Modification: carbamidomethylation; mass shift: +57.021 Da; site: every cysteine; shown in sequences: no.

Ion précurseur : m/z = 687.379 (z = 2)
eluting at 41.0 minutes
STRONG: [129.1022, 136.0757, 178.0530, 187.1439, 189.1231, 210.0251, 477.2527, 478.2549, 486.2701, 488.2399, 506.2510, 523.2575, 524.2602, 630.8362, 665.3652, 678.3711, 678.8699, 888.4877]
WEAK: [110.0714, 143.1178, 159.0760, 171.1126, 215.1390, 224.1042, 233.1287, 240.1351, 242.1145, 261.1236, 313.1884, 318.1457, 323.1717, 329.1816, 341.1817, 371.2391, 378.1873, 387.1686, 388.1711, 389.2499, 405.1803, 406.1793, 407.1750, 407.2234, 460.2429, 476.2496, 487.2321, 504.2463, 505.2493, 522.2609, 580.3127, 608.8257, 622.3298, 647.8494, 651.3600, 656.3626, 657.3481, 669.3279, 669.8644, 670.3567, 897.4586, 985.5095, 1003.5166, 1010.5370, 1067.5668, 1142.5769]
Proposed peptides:
#1 TLRDGNRTIGTGL (fairly high, 90%)
Modified residues: none
Share of listed intensity explained: 24%
Organism: Homo sapiens
Precursor neutral mass: 1372.743 Da
Order not fixed by the main ion series: T1-L2, G5-R7, T8-T11, G12-L13
Interpreted peaks:
- y2, 189.12
- y9, 888.49
- y10, 1003.52
- y11^2+, 580.31
- b2, 215.14
- b3, 371.24
- b4, 486.27
- b7^2+, 407.22
- y2-18, 171.11
- y4-18, 329.18
- y10-18, 985.51
- b8-17, 897.46
- b9-17, 1010.54
- b10-17, 1067.57
- a2, 187.14
- prec-18^2+, 678.37
- prec-17^2+, 678.87

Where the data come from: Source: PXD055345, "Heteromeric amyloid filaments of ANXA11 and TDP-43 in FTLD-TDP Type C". Sample source (organism): Homo sapiens. Enzyme used for proteolysis: chymotrypsin. The instrument in this experiment was Q Exactive Plus; ions were fragmented by HCD.